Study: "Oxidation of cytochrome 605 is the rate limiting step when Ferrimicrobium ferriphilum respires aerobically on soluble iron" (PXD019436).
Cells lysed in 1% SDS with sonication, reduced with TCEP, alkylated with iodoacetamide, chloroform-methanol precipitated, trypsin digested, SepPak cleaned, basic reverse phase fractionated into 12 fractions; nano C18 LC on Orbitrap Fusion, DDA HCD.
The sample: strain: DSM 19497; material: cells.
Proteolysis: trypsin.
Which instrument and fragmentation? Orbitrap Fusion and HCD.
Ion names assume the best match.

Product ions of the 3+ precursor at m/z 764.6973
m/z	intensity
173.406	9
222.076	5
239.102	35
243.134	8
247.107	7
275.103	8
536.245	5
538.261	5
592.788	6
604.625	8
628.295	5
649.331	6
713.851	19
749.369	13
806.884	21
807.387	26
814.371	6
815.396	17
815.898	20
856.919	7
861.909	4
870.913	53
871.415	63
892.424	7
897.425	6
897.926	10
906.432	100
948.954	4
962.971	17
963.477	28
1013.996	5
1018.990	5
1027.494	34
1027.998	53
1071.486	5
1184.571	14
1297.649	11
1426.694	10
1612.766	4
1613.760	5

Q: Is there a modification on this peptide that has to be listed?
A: No modification to report.

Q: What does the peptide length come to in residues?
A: Residues: 20.

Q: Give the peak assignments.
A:
y2+	239.102
b5+	538.261
b9+	1071.486
b9++	536.245
b10+	1184.571
b10++	592.788
b11+	1297.649
b11++	649.331
b12+	1426.694
b12++	713.851
b13++	749.369
b14+	1612.766
b14++	806.884
b15++	870.913
b16++	906.432
b17++	962.971
b18++	1027.494
b15-H2O++	861.909
b16-H2O++	897.425
b16-NH3++	897.926
b18-NH3++	1018.990
int(LE)	243.134
b14++ M+1	807.387
b15++ M+1	871.415
b17++ M+1	963.477
b18++ M+1	1027.998
b14+ M+1	1613.760

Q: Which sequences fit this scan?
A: IAHDTDRDFILEADQALEYG
Est. probability: 99%